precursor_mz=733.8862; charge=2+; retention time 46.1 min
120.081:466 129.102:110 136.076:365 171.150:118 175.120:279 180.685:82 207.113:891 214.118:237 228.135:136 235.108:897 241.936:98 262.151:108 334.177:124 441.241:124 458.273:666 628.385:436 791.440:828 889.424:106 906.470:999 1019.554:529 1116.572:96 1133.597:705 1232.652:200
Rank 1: SFVNLDYGLPVSR
Match confidence: very strong
Other candidates: nothing close
Formula: C67H103N17O20 | Monoisotopic mass: 1465.7565 Da | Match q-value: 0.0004 | Taxon: Olea europaea
Annotated peaks:
| m/z | ion |
|---|---|
| 906.470 | y8 |
| 235.108 | b2 |
| 207.113 | a2 |
| 791.440 | y7 |
| 1133.597 | y10 |
| 458.273 | y4 |
| 1019.554 | y9 |
| 120.081 | imm(F) |
| 628.385 | y6 |
| 136.076 | imm(Y) |
| 175.120 | y1 |
| 214.118 | VN internal |
| 228.135 | NL internal |
| 334.177 | b3 |
| 262.151 | y2 |
| 1116.572 | y10-17 |

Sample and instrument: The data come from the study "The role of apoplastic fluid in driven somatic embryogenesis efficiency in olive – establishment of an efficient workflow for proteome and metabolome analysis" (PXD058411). Origin (species): Olea europaea subsp. europaea. Experimental condition: strain: cultivar Galega vulgar, embryogenic line; material: conditioned culture medium (secretome). Digestion enzyme: trypsin. Acquired on Orbitrap Exploris 240.